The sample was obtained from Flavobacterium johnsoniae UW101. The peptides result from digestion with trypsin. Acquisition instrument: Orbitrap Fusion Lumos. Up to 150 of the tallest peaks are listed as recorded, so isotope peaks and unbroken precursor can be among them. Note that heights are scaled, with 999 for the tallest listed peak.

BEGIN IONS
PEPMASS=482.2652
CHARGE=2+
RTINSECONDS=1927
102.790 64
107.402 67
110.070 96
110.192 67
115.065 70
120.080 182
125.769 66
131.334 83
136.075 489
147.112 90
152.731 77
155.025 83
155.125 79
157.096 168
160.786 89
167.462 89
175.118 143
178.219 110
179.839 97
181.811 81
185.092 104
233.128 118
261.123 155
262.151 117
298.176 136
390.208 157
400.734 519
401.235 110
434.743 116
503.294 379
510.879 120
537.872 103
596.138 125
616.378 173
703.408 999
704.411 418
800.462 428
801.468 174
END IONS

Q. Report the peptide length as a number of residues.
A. The peptide is 8 residues long.

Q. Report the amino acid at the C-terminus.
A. R = arginine.

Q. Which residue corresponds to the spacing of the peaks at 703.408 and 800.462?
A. Delta = 97.054; match: proline (P) (residue mass 97.053).

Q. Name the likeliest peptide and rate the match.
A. YPSLLQSR
Probability: 99%
Other possibilities: -

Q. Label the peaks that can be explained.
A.
immonium Y	136.08
internal-PS-CO	157.10
y1	175.12
internal-PS	185.09
a2	233.13
b2	261.12
y2	262.15
internal-PSL	298.18
y3	390.21
y7++	400.73
y7++ 13C	401.24
y4	503.29
y5	616.38
y6	703.41
y6 13C	704.41
y7	800.46
y7 13C	801.47

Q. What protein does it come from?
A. Uncharacterized protein (Fjoh_3334, A5FEL5), residues 138 to 145.

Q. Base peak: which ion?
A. The ion y6 gives the peak at m/z 703.408; it corresponds to the last 6 residues (SLLQSR), charge 1+.